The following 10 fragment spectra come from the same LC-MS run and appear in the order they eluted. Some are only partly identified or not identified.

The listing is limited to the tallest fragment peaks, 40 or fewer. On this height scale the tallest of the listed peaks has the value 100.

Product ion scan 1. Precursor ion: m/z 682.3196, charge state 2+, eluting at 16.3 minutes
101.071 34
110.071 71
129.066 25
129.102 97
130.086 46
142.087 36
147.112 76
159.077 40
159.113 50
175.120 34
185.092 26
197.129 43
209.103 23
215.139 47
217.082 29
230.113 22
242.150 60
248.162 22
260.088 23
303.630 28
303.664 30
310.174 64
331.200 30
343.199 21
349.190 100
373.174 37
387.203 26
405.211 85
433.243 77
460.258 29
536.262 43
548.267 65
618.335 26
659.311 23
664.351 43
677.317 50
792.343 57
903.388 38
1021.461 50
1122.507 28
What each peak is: 147.11 [y(1)], 248.16 [y(2)], 433.24 [y(4)], 548.27 [y(5)], 677.32 [y(6)], 792.34 [y(7)], 1021.46 [y(9)], 1122.51 [y(10)], 129.07 [b(2)], 242.15 [b(3)], 343.20 [b(4)], 129.10 [y(1)-H2O], 130.09 [y(1)-NH3], 659.31 [y(6)-H2O], 903.39 [y(8)-NH3], 101.07 [a(2)]
What it could be:
* GALTTQDEN[Deamidated]GQTK - almost certain, 99%
Cleavages seen: 9 of 12
Organism: Homo sapiens

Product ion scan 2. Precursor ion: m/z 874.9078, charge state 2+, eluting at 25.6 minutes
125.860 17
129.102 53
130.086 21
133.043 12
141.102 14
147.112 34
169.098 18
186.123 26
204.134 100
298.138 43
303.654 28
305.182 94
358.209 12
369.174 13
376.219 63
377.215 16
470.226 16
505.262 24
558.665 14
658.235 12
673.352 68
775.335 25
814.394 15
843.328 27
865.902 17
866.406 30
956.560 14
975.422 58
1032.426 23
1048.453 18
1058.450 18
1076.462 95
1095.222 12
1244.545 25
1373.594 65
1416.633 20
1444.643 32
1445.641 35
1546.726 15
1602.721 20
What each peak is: 147.11 [y(1)], 204.13 [y(2)], 305.18 [y(3)], 376.22 [y(4)], 505.26 [y(5)], 673.35 [y(7)], 775.34 [b(6)], 975.42 [b(8)], 1076.46 [b(9)], 1244.55 [b(11)], 1373.59 [b(12)], 1444.64 [b(13)], 1602.72 [b(15)], 129.10 [y(1)-H2O], 130.09 [y(1)-NH3], 186.12 [y(2)-H2O], 358.21 [y(4)-H2O], 1058.45 [b(9)-H2O], 865.90 [prec-H2O^2+], 866.41 [prec-NH3^2+], 141.10 [int. PA-CO], 169.10 [int. PA], 298.14 [int. PAE], 369.17 [int. PAEA], 470.23 [int. PAEAT], 133.04 [immonium C(cam)], 1445.64 [b(13) 13C]
What it could be:
* SLC[Carbamidomethyl]REEAETPAEATGK - almost certain, 99%
Cleavages seen: 8 of 15
Organism: Homo sapiens

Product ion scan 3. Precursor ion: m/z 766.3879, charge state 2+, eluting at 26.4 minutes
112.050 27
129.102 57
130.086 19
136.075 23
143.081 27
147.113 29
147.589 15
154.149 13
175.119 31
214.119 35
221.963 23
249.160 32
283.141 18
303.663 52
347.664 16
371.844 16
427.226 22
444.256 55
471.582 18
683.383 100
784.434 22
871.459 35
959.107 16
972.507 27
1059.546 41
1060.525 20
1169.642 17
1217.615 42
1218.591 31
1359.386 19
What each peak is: 175.12 [y(1)], 444.26 [y(4)], 683.38 [y(7)], 784.43 [y(8)], 871.46 [y(9)], 972.51 [y(10)], 1059.55 [y(11)], 1217.62 [y(13)], 143.08 [b(2)], 214.12 [b(3)], 427.23 [y(4)-NH3]
What it could be:
* AAATGTSTSTPAAPTAR - almost certain, 99%
Cleavages seen: 10 of 16
Organism: Homo sapiens

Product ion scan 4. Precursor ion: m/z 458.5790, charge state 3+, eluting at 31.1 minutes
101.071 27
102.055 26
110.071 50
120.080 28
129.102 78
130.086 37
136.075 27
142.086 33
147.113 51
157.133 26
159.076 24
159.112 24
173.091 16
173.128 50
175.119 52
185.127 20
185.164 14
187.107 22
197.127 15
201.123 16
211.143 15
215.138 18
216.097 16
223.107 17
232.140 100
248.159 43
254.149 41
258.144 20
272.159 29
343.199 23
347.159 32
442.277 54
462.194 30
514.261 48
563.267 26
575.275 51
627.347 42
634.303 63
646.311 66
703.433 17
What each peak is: 147.11 [y(1)], 563.27 [y(5)], 634.30 [y(6)], 514.26 [b(4)], 627.35 [b(5)], 129.10 [y(1)-H2O], 130.09 [y(1)-NH3], 258.14 [y(2)-H2O], 159.11 [a(1)], 254.15 [int. LAS-H2O], 272.16 [int. LAS], 101.07 [immonium Q], 102.06 [immonium E]
What it could be:
* K[Carboxymethyl]QAQILASEAEK - about even, 40%

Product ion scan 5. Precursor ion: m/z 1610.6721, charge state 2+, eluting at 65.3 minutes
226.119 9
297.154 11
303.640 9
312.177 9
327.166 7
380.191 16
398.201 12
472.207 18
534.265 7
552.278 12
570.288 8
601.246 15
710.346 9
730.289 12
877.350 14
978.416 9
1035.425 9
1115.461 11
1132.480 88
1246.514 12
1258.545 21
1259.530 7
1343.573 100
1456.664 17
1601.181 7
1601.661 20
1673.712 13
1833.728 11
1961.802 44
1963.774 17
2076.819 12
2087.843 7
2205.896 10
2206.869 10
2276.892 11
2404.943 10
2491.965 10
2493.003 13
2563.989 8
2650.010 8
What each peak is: 312.18 [y(2)], 472.21 [y(3)], 601.25 [y(4)], 730.29 [y(5)], 877.35 [y(6)], 978.42 [y(7)], 1035.43 [y(8)], 1132.48 [y(9)], 1246.51 [y(10)], 1343.57 [y(11)], 1456.66 [y(12)], 1673.71 [y(14)], 1833.73 [y(15)], 1961.80 [y(17)], 2076.82 [y(18)], 2205.90 [y(19)], 2276.89 [y(20)], 2404.94 [y(22)], 2491.97 [y(23)], 2650.01 [y(25)], 327.17 [b(4)], 398.20 [b(5)], 570.29 [b(7)], 1258.55 [b(15)], 2087.84 [b(23)], 1115.46 [y(9)-NH3], 380.19 [b(5)-H2O], 552.28 [b(7)-H2O], 710.35 [b(9)-H2O], 1601.18 [prec-H2O^2+], 1601.66 [prec-NH3^2+], 226.12 [int. PGA], 297.15 [int. PGAA]
What it could be:
* TPGAATASASGAAEDGAC[Carbamidomethyl]GC[Carbamidomethyl]LPNPGTFEEC[Carbamidomethyl]HR as its M+1 isotope - almost certain, 99%
Cleavages seen: 22 of 31
Organism: Homo sapiens

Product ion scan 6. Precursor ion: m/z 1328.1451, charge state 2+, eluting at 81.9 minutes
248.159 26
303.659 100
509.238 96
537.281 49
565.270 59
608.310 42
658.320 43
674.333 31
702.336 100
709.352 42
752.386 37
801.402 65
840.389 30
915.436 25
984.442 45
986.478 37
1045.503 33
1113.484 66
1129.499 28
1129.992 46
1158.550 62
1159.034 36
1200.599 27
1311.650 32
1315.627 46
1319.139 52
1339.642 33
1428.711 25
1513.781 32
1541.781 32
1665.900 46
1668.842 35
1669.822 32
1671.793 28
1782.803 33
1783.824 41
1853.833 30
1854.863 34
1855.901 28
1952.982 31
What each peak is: 248.16 [y(2)], 509.24 [y(4)], 608.31 [y(5)], 709.35 [y(6)], 840.39 [y(7)], 984.44 [y(9)], 1113.48 [y(10)], 1339.64 [y(12)], 1668.84 [y(15)], 1952.98 [y(18)], 1045.50 [y(19)^2+], 565.27 [b(5)], 702.34 [b(6)], 801.40 [b(7)], 915.44 [b(8)], 986.48 [b(9)], 1200.60 [b(11)], 1315.63 [b(12)], 658.32 [b(12)^2+], 1428.71 [b(13)], 1541.78 [b(14)], 674.33 [a(6)], 1319.14 [prec-NH3^2+]
What it could be:
* ALNEHHVNATLDLIEGSMTVC[Carbamidomethyl]TTK as its M+1 isotope - almost certain, 99%
Cleavages seen: 15 of 23
Organism: Homo sapiens

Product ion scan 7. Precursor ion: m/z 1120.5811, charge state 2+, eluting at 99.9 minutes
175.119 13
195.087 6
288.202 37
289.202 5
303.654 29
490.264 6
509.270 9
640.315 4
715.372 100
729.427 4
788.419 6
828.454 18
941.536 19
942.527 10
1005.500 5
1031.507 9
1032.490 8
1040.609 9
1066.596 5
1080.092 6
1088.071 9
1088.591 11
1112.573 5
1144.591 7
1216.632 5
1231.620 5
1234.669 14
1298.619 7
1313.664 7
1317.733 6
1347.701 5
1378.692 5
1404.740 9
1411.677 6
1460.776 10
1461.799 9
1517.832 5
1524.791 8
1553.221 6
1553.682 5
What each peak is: 175.12 [y(1)], 288.20 [y(2)], 490.26 [y(4)], 715.37 [y(6)], 828.45 [y(7)], 941.54 [y(8)], 1040.61 [y(9)], 1298.62 [b(13)], 1524.79 [b(15)], 1317.73 [y(12)-CH4SO], 1517.83 [y(14)-CH4SO], 509.27 [b(6)-H2O], 640.32 [b(7)-H2O], 1347.70 [b(14)-CH4SO], 195.09 [int. GH]
What it could be:
* EIGGLGMLSM[Oxidation]GHVLIPQSDLR as its M+1 isotope - more likely than not, 80%
* ELGGLGM[Oxidation]LSMGHVLIPQSDLR as its M+1 isotope - less likely, 5%

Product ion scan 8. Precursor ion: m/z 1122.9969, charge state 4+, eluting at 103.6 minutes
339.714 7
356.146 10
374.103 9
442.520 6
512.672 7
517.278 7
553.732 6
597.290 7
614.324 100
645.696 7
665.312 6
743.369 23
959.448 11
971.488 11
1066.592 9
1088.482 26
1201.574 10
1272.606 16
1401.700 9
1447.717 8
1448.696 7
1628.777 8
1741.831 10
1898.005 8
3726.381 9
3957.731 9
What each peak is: 517.28 [y(4)], 614.32 [y(5)], 743.37 [y(6)], 971.49 [y(8)], 959.45 [b(9)], 1088.48 [b(10)], 1201.57 [b(11)], 1272.61 [b(12)], 1741.83 [b(16)], 597.29 [y(5)-NH3], 356.15 [int. PEE]
What it could be:
* SDASREELAELAQQVNPEEIQLGEDEDEDEM[Oxidation]DLEPNEVR as its M+2 isotope - about even, 40%
* SDASREELAELAQQ[Deamidated]VNPEEIQLGEDEDEDEM[Oxidation]DLEPNEVR as its M+1 isotope - less likely, 5%
* SDASREELAELAQ[Deamidated]QVNPEEIQLGEDEDEDEM[Oxidation]DLEPNEVR as its M+1 isotope - less likely, 5%

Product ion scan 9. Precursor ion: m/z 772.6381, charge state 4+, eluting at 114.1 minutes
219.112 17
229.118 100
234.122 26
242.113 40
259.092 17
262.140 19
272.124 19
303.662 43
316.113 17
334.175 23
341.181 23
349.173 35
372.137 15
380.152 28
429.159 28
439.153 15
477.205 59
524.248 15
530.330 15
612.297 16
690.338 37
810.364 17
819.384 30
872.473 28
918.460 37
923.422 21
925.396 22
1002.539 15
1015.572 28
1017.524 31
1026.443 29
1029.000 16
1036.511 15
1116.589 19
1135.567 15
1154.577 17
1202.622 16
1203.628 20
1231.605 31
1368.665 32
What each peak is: 262.14 [y(2)], 349.17 [y(3)], 690.34 [y(6)], 819.38 [y(7)], 918.46 [y(8)], 1017.52 [y(9)], 1116.59 [y(10)], 1231.61 [y(11)], 1368.67 [y(12)], 229.12 [b(2)]
What it could be:
* DLIDEGHAATQLVNQLHDVVVENNLSDK as its M+1 isotope - more likely than not, 70%
* DLIDEGHAATQLVN[Deamidated]QLHDVVVENNLSDK - less likely, 5%

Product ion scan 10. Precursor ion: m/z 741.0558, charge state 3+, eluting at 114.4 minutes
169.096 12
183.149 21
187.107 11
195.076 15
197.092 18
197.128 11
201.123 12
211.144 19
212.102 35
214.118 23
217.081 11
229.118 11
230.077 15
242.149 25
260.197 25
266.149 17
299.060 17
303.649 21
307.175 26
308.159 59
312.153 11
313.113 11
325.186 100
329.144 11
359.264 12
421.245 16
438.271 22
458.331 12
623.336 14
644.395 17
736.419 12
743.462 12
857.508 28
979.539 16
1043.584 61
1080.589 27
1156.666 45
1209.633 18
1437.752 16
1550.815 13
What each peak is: 260.20 [y(2)], 623.34 [y(5)], 736.42 [y(6)], 979.54 [y(8)], 1080.59 [y(9)], 1209.63 [y(10)], 1437.75 [y(12)], 1550.82 [y(13)], 214.12 [b(2)], 329.14 [b(3)], 197.09 [b(2)-NH3]
What it could be:
* VNDTIQIDLETGK[Carboxymethyl]ITDFIK - more likely than not, 75%

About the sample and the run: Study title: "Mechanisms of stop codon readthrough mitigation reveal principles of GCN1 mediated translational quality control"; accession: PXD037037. Species listed for the study: Caenorhabditis elegans and Homo sapiens. Protein cleavage by trypsin. MS instrument: Q Exactive HF | fragmentation: HCD.